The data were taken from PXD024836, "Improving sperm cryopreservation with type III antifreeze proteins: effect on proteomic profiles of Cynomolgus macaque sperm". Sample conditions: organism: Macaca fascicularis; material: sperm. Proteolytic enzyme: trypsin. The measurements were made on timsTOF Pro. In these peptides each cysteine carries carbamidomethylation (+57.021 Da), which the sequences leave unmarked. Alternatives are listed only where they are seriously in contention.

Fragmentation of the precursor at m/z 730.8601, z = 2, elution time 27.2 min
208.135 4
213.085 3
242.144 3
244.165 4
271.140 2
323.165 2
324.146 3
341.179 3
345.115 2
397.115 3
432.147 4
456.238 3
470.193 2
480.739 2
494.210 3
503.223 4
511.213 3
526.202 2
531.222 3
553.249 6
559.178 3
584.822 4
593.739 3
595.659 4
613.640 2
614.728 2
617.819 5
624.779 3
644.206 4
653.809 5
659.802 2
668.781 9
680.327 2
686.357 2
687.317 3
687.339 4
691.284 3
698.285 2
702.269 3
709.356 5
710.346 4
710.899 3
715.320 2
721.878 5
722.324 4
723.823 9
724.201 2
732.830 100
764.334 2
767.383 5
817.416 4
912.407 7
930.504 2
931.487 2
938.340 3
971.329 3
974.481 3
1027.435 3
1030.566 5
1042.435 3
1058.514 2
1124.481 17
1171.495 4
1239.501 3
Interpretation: SPCSVLSPMSK[Carbamyl]PK [30%]; alternatively SPCSVLSPMSKPK[Carbamyl] [5%]
Positional isomers that this scan does not fully resolve.
What each peak is, assuming the first:
432.147 b4+
244.165 y2+
503.223 a5+
817.416 y7+
687.339 y12++
531.222 b5+
345.115 b3+
930.504 y8+